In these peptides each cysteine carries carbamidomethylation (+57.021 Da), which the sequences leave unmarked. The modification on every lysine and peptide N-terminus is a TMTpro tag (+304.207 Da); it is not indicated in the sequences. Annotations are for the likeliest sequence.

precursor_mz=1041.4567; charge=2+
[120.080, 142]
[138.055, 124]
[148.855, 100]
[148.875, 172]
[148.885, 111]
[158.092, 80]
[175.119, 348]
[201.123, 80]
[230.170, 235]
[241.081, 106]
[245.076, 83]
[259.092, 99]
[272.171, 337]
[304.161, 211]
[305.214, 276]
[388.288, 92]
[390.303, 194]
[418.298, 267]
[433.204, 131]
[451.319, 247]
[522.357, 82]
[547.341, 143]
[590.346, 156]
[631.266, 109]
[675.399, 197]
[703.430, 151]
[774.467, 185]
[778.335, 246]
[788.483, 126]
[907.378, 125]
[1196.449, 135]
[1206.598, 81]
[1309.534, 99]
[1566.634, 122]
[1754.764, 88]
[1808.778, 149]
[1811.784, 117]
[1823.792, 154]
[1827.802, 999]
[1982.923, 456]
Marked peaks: imm. F 120.080; y1-NH3 158.092; y1 175.119; y2 304.161; intact tag 305.214; a1 390.303; b1 418.298; y3 433.204; b2 547.341; y5-H3PO4 631.266; b3 675.399; y6-H3PO4 778.335; b4 788.483; y7-H3PO4 907.378; y9-H3PO4 1196.449; b7 1206.598; y10-H3PO4 1309.534; y12-H3PO4 1566.634
Putative IDs:
1) LEQLCEEFS(+79.97)EEER [99%]
Modified residues: phosphorylation on S9; Chemical formula: C78[13C]7H134N19[15N]2O35PS; Monoisotopic mass: 2080.8985 Da; Explained intensity: 41%; Organism: Mus musculus; Order taken from the database: C5-E7, F8-E10

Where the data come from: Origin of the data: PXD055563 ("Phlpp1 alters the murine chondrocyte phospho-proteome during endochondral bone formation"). The sample was prepared from Mus musculus. The sample: material: chondrocytes; extract: phosphopeptide enriched (Fe-NTA); fraction: 08. Protease for the digest: trypsin. For these measurements the instrument was Orbitrap Fusion Lumos.